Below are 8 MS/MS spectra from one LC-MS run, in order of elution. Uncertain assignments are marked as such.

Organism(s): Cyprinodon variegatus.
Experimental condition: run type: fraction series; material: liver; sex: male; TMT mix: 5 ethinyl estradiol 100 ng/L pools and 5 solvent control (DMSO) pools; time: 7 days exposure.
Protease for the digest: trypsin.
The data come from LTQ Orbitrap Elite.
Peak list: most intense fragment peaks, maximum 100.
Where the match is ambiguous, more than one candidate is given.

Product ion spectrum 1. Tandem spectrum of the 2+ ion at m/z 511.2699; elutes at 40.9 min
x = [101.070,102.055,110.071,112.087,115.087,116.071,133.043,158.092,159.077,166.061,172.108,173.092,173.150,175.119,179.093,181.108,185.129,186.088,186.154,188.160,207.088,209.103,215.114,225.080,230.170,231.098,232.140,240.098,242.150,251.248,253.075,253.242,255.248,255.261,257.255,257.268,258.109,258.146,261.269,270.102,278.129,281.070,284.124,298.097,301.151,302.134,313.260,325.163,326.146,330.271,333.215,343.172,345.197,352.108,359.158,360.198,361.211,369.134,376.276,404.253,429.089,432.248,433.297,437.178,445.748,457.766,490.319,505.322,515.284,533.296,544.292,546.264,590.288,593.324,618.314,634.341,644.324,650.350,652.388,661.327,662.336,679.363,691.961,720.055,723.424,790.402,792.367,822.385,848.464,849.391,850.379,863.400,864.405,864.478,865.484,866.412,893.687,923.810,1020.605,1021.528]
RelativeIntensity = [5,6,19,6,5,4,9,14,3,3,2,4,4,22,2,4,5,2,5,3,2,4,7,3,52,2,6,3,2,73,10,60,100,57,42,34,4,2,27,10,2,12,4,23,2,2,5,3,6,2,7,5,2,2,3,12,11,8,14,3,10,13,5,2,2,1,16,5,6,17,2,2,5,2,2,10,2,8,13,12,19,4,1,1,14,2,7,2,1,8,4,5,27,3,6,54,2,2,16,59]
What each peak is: 175.119 y1; 232.140 y2; 360.198 y3; 590.288 y5; 661.327 y6; 361.211 b1; 432.248 b2; 533.296 b3; 662.336 b4; 790.402 b5; 158.092 y1-17; 215.114 y2-17; 343.172 y3-17; 515.284 b3-18; 644.324 b4-18; 333.215 a1; 404.253 a2; 634.341 a4; 1021.528 parent; 101.070 Imm-Q; 112.087 Imm-R-17; 230.170 cleaved tag
Candidates:
  [TMT6plex]-MATQ[Deamidated]QGR [0.80]
  something unlisted [0.20]

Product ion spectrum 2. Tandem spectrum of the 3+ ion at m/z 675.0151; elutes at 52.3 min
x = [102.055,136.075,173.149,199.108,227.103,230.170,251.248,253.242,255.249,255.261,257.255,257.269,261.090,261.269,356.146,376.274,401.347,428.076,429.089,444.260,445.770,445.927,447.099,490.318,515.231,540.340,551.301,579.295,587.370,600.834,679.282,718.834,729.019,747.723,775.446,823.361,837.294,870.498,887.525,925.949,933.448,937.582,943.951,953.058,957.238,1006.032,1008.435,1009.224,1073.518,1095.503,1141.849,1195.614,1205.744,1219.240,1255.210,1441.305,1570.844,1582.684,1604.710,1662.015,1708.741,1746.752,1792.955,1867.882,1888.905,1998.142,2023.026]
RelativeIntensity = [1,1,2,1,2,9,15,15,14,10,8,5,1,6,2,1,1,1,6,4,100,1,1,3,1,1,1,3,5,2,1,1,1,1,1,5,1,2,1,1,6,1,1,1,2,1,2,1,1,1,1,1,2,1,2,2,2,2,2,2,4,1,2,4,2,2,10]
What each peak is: 376.274 y1; 490.318 y2; 587.370 y3; 887.525 y6; 444.260 y6^2+; 600.834 y9^2+; 579.295 b3; 823.361 b5; 1008.435 b7; 718.834 b11^2+; 870.498 y6-17; 551.301 a3; 2023.026 parent; 102.055 Imm-E; 136.075 Imm-Y; 230.170 cleaved tag
Candidates:
  [TMT6plex]-GYEEDNAQSGRPNK[TMT6plex] [0.90]
Formula: C79[13C]8H137N23[15N]2O30

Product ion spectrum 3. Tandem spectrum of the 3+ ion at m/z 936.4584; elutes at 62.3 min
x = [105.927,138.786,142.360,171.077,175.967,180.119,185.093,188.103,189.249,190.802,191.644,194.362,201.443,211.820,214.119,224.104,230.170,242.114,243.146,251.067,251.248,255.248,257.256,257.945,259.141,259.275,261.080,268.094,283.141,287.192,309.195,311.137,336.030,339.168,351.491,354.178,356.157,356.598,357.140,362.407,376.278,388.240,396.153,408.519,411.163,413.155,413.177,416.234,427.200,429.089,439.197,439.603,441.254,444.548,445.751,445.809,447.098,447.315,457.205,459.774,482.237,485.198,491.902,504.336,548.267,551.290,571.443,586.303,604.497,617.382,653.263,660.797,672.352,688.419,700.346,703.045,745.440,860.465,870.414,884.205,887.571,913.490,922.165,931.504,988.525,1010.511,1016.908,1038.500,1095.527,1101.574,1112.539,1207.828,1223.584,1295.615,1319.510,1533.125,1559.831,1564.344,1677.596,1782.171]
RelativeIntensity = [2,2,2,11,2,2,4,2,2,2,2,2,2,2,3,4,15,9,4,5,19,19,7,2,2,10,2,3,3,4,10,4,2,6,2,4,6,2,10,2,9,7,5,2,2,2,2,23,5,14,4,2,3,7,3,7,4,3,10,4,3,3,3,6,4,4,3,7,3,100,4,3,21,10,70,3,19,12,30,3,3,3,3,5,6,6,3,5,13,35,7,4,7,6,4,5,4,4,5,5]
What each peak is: 376.278 y1; 447.315 y2; 504.336 y3; 617.382 y4; 309.195 y4^2+; 688.419 y5; 745.440 y6; 860.465 y7; 931.504 y8; 988.525 y9; 1101.574 y10; 551.290 y10^2+; 287.192 b1; 416.234 b2; 586.303 b4; 700.346 b5; 870.414 b7; 1038.500 b9; 1095.527 b10; 1223.584 b11; 913.490 y8-18; 388.240 a2; 672.352 a5; 1010.511 a9; 171.077 P[Oxidation]G internal; 185.093 PS internal; 224.104 GPS-18 internal; 242.114 GPS internal; 283.141 GPAG internal; 339.168 P[Oxidation]GPA internal; 354.178 PAGQ internal; 356.157 PSGN internal; 357.140 P[Oxidation]GAD internal; 482.237 PAGQAG internal; 485.198 P[Oxidation]GADGA internal; 230.170 cleaved tag
Candidates:
  [TMT6plex]-GEP[Oxidation]GNP[Oxidation]GPAGQAGPSGNP[Oxidation]GADGAP[Oxidation]GAK[TMT6plex] [0.75]
  something unlisted [0.25]

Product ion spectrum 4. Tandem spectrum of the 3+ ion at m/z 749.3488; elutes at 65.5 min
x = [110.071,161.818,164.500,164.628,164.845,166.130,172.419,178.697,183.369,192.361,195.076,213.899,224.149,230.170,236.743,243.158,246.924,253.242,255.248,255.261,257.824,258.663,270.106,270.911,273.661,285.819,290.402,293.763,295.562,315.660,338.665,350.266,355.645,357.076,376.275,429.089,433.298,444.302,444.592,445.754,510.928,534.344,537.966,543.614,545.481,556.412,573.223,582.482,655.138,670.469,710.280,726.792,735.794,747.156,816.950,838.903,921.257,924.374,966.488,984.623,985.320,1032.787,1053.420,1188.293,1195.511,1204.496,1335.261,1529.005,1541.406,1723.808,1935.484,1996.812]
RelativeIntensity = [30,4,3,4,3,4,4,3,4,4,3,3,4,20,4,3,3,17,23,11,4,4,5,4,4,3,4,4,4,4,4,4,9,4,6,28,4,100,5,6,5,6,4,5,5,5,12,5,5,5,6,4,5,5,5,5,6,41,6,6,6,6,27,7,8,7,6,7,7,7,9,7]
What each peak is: 376.275 y1; 433.298 y2; 534.344 y3; 966.488 y8; 573.223 b5; 710.280 b6; 355.645 b6^2+; 924.374 b8; 1053.420 b9; 110.071 Imm-H; 230.170 cleaved tag
Candidates:
  HGC[Carbamidomethyl]AFHVDEVQTGGGC[Carbamidomethyl]TGK[TMT6plex] [0.90]
Formula: C90[13C]4H145N28[15N]O31S2

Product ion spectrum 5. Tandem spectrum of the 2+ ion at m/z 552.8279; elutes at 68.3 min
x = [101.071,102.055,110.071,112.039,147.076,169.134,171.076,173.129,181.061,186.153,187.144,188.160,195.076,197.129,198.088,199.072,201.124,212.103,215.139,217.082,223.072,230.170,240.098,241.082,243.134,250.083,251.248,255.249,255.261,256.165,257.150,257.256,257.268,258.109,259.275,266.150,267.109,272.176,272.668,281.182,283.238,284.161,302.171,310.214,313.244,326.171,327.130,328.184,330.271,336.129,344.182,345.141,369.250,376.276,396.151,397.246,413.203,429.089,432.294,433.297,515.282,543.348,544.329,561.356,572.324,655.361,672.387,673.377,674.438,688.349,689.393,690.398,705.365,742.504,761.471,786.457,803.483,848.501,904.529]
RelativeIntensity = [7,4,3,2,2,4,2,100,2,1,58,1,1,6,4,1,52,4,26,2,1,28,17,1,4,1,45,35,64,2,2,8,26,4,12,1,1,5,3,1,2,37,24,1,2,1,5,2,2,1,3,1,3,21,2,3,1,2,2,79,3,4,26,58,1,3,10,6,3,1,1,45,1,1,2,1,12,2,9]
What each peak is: 376.276 y1; 433.297 y2; 561.356 y3; 690.398 y4; 803.483 y5; 904.529 y6; 201.124 b2; 302.171 b3; 543.348 y3-18; 544.329 y3-17; 672.387 y4-18; 673.377 y4-17; 786.457 y5-17; 284.161 b3-18; 397.246 b4-18; 173.129 a2; 187.144 IT-28 internal; 197.129 IT-18 internal; 215.139 IT internal; 240.098 EQ-18 internal; 243.134 LE internal; 258.109 EQ internal; 326.171 TLE-18 internal; 344.182 TLE internal; 101.071 Imm-Q; 102.055 Imm-E; 230.170 cleaved tag
Candidates:
  SITLEQGK[TMT6plex] [0.99]
Formula: C45[13C]4H86N11[15N]O16

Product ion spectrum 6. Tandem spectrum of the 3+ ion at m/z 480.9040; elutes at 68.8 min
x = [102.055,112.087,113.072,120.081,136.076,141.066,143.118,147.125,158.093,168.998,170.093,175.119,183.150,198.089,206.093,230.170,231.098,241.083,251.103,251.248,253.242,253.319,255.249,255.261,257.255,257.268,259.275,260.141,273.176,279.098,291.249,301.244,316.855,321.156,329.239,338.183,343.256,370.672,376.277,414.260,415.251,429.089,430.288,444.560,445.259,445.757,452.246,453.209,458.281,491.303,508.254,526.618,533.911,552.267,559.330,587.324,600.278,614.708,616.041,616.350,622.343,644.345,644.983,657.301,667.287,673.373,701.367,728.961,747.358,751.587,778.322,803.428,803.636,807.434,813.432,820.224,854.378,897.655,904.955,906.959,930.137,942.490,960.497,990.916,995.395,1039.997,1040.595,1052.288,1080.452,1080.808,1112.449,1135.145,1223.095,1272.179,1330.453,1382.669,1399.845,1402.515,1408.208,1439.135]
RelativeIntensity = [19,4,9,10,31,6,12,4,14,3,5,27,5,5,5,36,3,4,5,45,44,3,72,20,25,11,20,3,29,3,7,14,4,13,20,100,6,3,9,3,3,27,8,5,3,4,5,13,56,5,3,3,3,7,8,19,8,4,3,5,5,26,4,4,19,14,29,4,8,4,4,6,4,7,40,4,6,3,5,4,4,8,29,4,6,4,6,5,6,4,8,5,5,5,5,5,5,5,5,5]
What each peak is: 175.119 y1; 338.183 y2; 453.209 y3; 370.672 y6^2+; 854.378 y8; 329.239 b1; 458.281 b2; 587.324 b3; 644.345 b4; 701.367 b5; 158.093 y1-17; 321.156 y2-17; 301.244 a1; 430.288 a2; 559.330 a3; 616.350 a4; 673.373 a5; 102.055 Imm-E; 112.087 Imm-R-17; 136.076 Imm-Y; 230.170 cleaved tag
Candidates:
  [TMT6plex]-VEEGGMGVDYR [0.75]
  something unlisted [0.25]

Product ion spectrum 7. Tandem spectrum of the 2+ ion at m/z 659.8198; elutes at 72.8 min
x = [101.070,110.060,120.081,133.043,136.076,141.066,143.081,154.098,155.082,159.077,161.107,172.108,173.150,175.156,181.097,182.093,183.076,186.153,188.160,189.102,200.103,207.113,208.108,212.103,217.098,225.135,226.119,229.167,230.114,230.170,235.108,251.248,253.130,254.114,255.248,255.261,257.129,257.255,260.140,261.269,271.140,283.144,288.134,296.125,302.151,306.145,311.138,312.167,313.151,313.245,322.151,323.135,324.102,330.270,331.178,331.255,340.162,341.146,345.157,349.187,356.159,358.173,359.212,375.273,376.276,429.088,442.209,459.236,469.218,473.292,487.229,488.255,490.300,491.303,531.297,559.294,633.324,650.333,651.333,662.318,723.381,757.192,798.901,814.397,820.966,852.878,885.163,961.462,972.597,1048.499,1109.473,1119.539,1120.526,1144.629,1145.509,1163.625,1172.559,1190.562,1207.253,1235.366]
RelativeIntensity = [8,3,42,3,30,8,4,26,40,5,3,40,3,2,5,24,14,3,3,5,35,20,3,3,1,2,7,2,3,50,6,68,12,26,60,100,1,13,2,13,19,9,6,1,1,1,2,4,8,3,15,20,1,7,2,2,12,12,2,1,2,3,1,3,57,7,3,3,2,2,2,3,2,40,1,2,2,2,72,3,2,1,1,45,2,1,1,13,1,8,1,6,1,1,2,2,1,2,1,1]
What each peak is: 376.276 y1; 491.303 y2; 651.333 y3; 814.397 y4; 961.462 y5; 1048.499 y6; 1119.539 y7; 1190.562 y8; 200.103 b2; 271.140 b3; 358.173 b4; 473.292 y2-18; 633.324 y3-18; 1172.559 y8-18; 182.093 b2-18; 183.076 b2-17; 253.130 b3-18; 254.114 b3-17; 340.162 b4-18; 341.146 b4-17; 487.229 b5-18; 101.070 a1; 172.108 a2; 141.066 AS-18 internal; 143.081 AA internal; 159.077 AS internal; 207.113 SF-28 internal; 212.103 AAS-18 internal; 217.098 SF-18 internal; 230.114 AAS internal; 235.108 SF internal; 283.144 FY-28 internal; 288.134 ASF-18 internal; 306.145 ASF internal; 311.138 FY internal; 324.102 YC[Carbamidomethyl] internal; 120.081 Imm-F; 133.043 Imm-C(cam); 136.076 Imm-Y; 230.170 cleaved tag
Candidates:
  QAASFYC[Carbamidomethyl]DK[TMT6plex] [0.99]
Formula: C55[13C]4H88N13[15N]O18S

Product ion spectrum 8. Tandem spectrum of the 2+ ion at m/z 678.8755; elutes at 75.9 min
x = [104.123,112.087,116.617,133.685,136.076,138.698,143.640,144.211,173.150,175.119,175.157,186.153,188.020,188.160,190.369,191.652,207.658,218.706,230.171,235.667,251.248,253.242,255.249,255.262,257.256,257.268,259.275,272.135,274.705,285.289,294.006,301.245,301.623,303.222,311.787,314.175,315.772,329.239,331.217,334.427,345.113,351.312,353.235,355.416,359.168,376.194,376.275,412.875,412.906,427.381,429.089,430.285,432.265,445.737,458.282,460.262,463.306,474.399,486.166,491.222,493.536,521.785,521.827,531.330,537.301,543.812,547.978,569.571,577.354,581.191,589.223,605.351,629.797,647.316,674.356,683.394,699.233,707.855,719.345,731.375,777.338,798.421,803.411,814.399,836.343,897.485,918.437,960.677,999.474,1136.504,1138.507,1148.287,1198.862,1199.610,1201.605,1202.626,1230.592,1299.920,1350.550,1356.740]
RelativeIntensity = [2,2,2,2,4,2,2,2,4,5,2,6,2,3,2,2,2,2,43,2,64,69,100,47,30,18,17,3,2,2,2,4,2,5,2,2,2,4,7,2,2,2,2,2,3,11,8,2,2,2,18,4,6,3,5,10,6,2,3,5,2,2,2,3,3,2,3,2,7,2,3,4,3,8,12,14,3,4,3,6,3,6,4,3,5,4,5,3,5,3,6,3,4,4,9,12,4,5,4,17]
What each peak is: 376.275 y1; 463.306 y2; 683.394 y4; 798.421 y5; 897.485 y6; 331.217 b1; 460.262 b2; 674.356 b4; 731.375 b5; 303.222 a1; 432.265 a2; 531.330 a3; 1356.740 parent; 136.076 Imm-Y; 230.171 cleaved tag
Candidates:
  [TMT6plex]-TEVDGYSK[TMT6plex] [0.85]
  something unlisted [0.15]
Formula: C54[13C]8H99N11[15N]2O20